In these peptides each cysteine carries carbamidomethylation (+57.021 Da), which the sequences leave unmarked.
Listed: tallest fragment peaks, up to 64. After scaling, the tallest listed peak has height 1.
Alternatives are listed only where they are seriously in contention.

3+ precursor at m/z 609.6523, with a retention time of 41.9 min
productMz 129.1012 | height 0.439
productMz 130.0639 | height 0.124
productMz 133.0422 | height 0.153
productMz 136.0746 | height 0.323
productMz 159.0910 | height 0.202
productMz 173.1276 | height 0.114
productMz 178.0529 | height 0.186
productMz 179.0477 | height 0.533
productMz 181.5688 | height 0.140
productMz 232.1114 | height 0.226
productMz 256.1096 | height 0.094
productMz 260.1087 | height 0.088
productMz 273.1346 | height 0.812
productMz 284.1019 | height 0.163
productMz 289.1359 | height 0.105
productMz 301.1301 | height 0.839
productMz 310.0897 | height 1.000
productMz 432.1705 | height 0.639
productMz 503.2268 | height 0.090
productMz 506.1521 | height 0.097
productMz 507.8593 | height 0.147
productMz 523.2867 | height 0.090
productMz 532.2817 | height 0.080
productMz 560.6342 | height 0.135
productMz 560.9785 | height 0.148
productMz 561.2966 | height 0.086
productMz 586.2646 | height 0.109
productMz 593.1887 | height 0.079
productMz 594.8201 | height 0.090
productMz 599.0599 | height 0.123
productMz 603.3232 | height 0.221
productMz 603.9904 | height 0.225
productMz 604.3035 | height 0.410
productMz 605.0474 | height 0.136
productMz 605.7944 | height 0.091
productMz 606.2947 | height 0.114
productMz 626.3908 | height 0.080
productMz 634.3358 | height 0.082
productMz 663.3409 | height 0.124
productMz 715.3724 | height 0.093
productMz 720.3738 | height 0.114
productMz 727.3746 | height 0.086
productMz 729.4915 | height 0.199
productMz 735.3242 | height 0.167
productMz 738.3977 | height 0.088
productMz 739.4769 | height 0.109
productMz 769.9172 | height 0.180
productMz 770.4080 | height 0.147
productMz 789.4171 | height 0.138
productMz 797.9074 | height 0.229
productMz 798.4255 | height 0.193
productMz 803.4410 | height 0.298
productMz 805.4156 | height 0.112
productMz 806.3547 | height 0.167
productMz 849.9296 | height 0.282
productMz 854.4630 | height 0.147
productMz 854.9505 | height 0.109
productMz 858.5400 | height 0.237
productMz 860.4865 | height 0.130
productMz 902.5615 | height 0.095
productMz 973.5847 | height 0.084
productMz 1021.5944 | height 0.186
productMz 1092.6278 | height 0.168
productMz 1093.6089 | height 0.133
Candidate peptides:
1) KCVDTMAYEKRVLIT (prob. 99%)
Mods: only the fixed ones | Elemental formula: C79H135N21O24S2 | Calculated mass: 1825.9430 Da | Mass error: -4.4 ppm | Explained intensity: 24% | Bond coverage: 10 of 14 | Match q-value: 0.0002
Peak labels:
productMz 129.1012 | height 0.439 | annotation none
productMz 130.0639 | height 0.124 | annotation none
productMz 133.0422 | height 0.153 | annotation imm. C(cam)
productMz 136.0746 | height 0.323 | annotation imm. Y
productMz 159.0910 | height 0.202 | annotation none
productMz 173.1276 | height 0.114 | annotation none
productMz 178.0529 | height 0.186 | annotation none
productMz 179.0477 | height 0.533 | annotation none
productMz 181.5688 | height 0.140 | annotation none
productMz 232.1114 | height 0.226 | annotation none
productMz 256.1096 | height 0.094 | annotation none
productMz 260.1087 | height 0.088 | annotation none
productMz 273.1346 | height 0.812 | annotation none
productMz 284.1019 | height 0.163 | annotation none
productMz 289.1359 | height 0.105 | annotation b2+
productMz 301.1301 | height 0.839 | annotation none
productMz 310.0897 | height 1.000 | annotation none
productMz 432.1705 | height 0.639 | annotation none
productMz 503.2268 | height 0.090 | annotation b4+
productMz 506.1521 | height 0.097 | annotation none
productMz 507.8593 | height 0.147 | annotation none
productMz 523.2867 | height 0.090 | annotation none
productMz 532.2817 | height 0.080 | annotation none
productMz 560.6342 | height 0.135 | annotation none
productMz 560.9785 | height 0.148 | annotation none
productMz 561.2966 | height 0.086 | annotation none
productMz 586.2646 | height 0.109 | annotation b5-H2O+
productMz 593.1887 | height 0.079 | annotation none
productMz 594.8201 | height 0.090 | annotation none
productMz 599.0599 | height 0.123 | annotation none
productMz 603.3232 | height 0.221 | annotation none
productMz 603.9904 | height 0.225 | annotation precursor-NH3+++
productMz 604.3035 | height 0.410 | annotation none
productMz 605.0474 | height 0.136 | annotation none
productMz 605.7944 | height 0.091 | annotation none
productMz 606.2947 | height 0.114 | annotation none
productMz 626.3908 | height 0.080 | annotation none
productMz 634.3358 | height 0.082 | annotation none
productMz 663.3409 | height 0.124 | annotation none
productMz 715.3724 | height 0.093 | annotation none
productMz 720.3738 | height 0.114 | annotation y12++
productMz 727.3746 | height 0.086 | annotation none
productMz 729.4915 | height 0.199 | annotation y6+
productMz 735.3242 | height 0.167 | annotation b6+
productMz 738.3977 | height 0.088 | annotation none
productMz 739.4769 | height 0.109 | annotation none
productMz 769.9172 | height 0.180 | annotation y13++
productMz 770.4080 | height 0.147 | annotation none
productMz 789.4171 | height 0.138 | annotation none
productMz 797.9074 | height 0.229 | annotation b13++
productMz 798.4255 | height 0.193 | annotation none
productMz 803.4410 | height 0.298 | annotation none
productMz 805.4156 | height 0.112 | annotation none
productMz 806.3547 | height 0.167 | annotation b7+
productMz 849.9296 | height 0.282 | annotation y14++
productMz 854.4630 | height 0.147 | annotation b14++
productMz 854.9505 | height 0.109 | annotation none
productMz 858.5400 | height 0.237 | annotation y7+
productMz 860.4865 | height 0.130 | annotation none
productMz 902.5615 | height 0.095 | annotation none
productMz 973.5847 | height 0.084 | annotation none
productMz 1021.5944 | height 0.186 | annotation y8+
productMz 1092.6278 | height 0.168 | annotation y9+
productMz 1093.6089 | height 0.133 | annotation none

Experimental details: Sample species: Homo sapiens. Experimental condition: material: tear fluid; extract: endogenous peptides (10 kDa filtrate). The analysis was done without digesting the sample with a protease. Recorded with HCD fragmentation (instrument: Orbitrap Eclipse).